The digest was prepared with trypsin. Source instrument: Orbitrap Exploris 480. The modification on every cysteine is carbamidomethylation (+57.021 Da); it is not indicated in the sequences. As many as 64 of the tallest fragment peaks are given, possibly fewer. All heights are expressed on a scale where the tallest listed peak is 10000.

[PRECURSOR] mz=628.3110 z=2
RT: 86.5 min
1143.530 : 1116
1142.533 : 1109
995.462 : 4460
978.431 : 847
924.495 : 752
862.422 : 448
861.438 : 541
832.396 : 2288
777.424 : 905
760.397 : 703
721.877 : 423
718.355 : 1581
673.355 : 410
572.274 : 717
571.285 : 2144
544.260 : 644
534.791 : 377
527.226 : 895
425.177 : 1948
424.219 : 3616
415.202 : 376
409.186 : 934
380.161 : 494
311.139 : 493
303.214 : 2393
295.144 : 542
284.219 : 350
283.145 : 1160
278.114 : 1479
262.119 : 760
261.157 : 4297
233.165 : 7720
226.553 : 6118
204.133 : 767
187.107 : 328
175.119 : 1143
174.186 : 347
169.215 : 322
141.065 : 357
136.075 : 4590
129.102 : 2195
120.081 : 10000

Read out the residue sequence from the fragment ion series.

The precursor ion (m/z 628.3110, charge 2+) has a neutral mass of 1254.607 Da.

The y series is read from the C-terminus and starts from water plus a proton (19.018):
y2 204.133: +185.115 = a gap that could be G + K
y(n) 571.285: +367.152 = a gap of unknown composition
y(n) 718.355: +147.070 = F
y(n) 1142.533: +424.178 = a gap of unknown composition
Delta mass, final y ion to intact peptide (MH+): 113.08 = L/I

Take a proton (1.007) as the start and read the b series from the N-terminus:
b2 261.157: +260.150 = a gap that could be F + L/I
b3 424.219: +163.062 = Y
b(n) 832.396: +408.177 = a gap of unknown composition
b(n) 995.462: +163.066 = Y
How far from the last b ion to MH+ minus water? 242.14 = a gap that could be E + L/I, or K + N

b 261.157 plus y 1142.533 differs from the neutral mass plus two protons by 147.07 = F
b 424.219 plus y 718.355 differs from the neutral mass plus two protons by 114.05 = N
b 832.396 plus y 571.285 differs from the neutral mass plus two protons by 147.06 = F
b 995.462 plus y 204.133 differs from the neutral mass plus two protons by 57.03 = G

Reading, N- to C-terminus: LFYNFFYG[185.115] (unresolved stretches are given as masses). L stands for leucine or isoleucine, which have the same mass.

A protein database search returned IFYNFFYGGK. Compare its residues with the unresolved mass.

GK weighs 185.116, for the gap of 185.115.
The peptide's calculated mass is 1254.607 Da.

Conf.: 0.99
Fragment ions:
120.081 F immonium
129.102 y(1)-18
136.075 Y immonium
187.107 y(2)-17
204.133 y(2)
233.165 a(2)
261.157 b(2)
262.119 internal-NF
278.114 internal-YN
283.145 internal-FY-28
295.144 internal-FF
311.139 internal-FY
409.186 internal-NFF
424.219 b(3)
425.177 internal-FYN
571.285 y(5)
718.355 y(6)
832.396 b(6)
978.431 b(7)-17
995.462 b(7)
1142.533 y(9)
1143.530 y(9) M+1